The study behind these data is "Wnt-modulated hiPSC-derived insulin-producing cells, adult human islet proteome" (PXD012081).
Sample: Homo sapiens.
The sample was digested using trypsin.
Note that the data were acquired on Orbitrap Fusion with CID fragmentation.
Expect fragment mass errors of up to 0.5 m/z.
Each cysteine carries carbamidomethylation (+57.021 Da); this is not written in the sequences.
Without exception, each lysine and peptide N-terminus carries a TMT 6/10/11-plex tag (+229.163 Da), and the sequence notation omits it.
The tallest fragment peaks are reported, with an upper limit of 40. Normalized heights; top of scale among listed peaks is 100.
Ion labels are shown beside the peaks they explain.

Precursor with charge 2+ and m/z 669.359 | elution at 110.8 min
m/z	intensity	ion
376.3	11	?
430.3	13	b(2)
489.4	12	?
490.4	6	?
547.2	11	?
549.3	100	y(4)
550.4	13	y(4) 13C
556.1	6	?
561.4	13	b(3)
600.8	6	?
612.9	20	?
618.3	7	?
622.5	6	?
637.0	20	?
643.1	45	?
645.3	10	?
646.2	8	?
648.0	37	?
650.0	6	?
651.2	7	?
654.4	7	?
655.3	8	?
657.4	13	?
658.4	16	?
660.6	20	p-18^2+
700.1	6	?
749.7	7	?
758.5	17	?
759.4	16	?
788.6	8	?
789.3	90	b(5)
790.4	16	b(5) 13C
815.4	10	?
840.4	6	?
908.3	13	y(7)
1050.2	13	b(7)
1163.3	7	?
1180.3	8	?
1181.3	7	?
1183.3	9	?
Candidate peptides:
  AEMIDFNIR [0.98]
PTMs: only the fixed ones | Chemical formula: C56[13C]4H97N14[15N]O17S | Bonds covered: 4 of 8 | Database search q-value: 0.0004 | Order not shown by the fragments: A1-E2, I4-D5, F6-N7, I8-R9